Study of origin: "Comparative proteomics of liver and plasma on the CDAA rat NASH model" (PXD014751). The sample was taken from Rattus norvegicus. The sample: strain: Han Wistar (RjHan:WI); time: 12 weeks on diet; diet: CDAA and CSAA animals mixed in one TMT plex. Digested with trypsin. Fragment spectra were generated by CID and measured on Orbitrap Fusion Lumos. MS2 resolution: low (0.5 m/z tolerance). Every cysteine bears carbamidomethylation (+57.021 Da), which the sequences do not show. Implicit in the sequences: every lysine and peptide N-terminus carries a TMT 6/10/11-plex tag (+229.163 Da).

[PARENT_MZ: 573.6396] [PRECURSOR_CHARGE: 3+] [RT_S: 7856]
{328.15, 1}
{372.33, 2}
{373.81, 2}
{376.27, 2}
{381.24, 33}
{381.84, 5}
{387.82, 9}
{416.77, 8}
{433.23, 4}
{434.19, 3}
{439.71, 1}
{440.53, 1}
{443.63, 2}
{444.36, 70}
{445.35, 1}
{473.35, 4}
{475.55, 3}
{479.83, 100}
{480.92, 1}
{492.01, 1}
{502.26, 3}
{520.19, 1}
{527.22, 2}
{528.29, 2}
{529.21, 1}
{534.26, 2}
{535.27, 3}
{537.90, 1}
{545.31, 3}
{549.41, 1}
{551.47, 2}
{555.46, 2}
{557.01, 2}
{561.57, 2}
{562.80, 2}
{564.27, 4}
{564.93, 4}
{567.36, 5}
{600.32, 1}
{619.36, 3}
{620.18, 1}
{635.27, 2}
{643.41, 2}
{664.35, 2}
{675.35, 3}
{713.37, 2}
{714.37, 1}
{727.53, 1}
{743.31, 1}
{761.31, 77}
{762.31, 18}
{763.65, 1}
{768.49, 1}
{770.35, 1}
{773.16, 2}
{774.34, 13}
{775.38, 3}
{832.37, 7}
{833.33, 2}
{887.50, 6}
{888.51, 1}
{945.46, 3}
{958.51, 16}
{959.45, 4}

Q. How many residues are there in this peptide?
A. 13 residues long.

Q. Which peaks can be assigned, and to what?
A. b7^2 479.83, y6 761.31, b6^2 444.36, y6^2 381.24, y6 M+1 762.31, b7 958.51, b5 774.34, b5^2 387.82, y7^2 416.77, y7 832.37, b6 887.50, y8^2 473.35, b7 M+1 959.45, b5 M+1 775.38, y4 535.27, y8 945.46, b4 675.35, b10^2 643.41, y7 M+1 833.33, b6 M+1 888.51

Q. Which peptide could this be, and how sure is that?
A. QYPGVLAPETCVR - 0.99

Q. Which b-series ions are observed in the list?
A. b4, b5, b6, b7 and b10.

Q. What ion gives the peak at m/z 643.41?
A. Assignment for m/z 643.41: b10^2, i.e. the first 10 residues (QYPGVLAPET), charge 2+.

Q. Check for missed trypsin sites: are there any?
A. No missed sites.